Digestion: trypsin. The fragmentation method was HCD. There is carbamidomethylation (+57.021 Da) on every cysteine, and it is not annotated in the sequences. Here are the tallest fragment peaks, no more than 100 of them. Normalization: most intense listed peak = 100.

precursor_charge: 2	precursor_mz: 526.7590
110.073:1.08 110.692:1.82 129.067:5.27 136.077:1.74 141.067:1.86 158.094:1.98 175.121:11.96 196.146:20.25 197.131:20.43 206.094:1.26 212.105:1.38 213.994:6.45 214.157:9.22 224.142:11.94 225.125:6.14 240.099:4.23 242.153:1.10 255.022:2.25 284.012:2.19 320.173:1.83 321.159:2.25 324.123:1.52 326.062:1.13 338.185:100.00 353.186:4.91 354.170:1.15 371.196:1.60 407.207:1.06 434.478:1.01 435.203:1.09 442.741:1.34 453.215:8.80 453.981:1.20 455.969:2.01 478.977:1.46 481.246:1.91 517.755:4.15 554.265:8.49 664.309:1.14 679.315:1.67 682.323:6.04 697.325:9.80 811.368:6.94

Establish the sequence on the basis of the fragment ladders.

For the precursor at m/z 526.7590 in charge state 2+, the neutral mass is 1051.503 Da.

Reading the y ions from the C-terminus, with water plus a proton (19.018) as the start:
y1 175.121: +156.103 = R
y2 338.185: +163.064 = Y
y3 453.215: +115.030 = maybe D
y4 554.265: +101.050 = T
y5 682.323: +128.058 = Q
y6 811.368: +129.045 = E
MH+ minus the last y ion: 241.14 = possibly L/I + Q (order not shown)

b series (read from the N-terminus; start 1.007, a proton):
b2 242.153: +241.146 = possibly L/I + Q (order not shown)
b3 371.196: +129.043 = E

Together the steps give [241.146]EQT[115.030]YR, with each open stretch written as its mass.

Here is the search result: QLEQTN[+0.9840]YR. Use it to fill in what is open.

Gap 241.146 -> QL (241.143)
Gap 115.030 -> N[+0.9840] (115.027)
Its calculated mass is 1051.493 Da, and the precursor gives 1051.503.

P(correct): 0.99
Peak identities: y(2) (338.185) | y(1) (175.121) | b(2)-H2O (224.142) | b(6)-H2O (697.325) | a(2) (214.157) | y(3) (453.215) | y(4) (554.265) | y(6) (811.368) | b(2)-NH3 (225.125) | y(5) (682.323) | b(3)-H2O (353.186) | prec-H2O++ (517.755) | y(2)-NH3 (321.159) | y(1)-NH3 (158.094) | b(4)-H2O (481.246) | y(2)-H2O (320.173) | imm(Y) (136.077) | b(3) (371.196) | b(3)-NH3 (354.170) | y(5)-H2O (664.309) | b(2) (242.153) | y(3)-H2O (435.203)